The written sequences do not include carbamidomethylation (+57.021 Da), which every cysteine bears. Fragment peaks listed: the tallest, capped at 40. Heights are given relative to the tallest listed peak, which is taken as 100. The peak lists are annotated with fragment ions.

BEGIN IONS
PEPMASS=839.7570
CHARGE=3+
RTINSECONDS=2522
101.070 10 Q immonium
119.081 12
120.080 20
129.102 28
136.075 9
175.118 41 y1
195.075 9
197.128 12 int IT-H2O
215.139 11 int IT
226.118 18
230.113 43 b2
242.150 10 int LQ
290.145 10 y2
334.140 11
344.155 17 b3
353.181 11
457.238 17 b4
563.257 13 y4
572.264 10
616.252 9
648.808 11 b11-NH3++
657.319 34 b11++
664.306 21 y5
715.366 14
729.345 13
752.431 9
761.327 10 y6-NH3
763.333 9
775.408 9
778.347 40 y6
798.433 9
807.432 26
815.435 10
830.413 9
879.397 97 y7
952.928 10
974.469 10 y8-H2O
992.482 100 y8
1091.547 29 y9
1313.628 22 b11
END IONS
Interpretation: TQNLQLNKEEDLVITNTCLDR
Conf.: firm
Formula: C104H177N31O39S
Mass error: -1.9 ppm
Backbone bonds with an ion: 12 of 20
Order not fixed by the main ion series: T1-Q2, Q5-D11, C18-L19

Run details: Sample conditions: run type: standard. MS2 fragmentation method: HCD. The sample consists of synthetic peptides.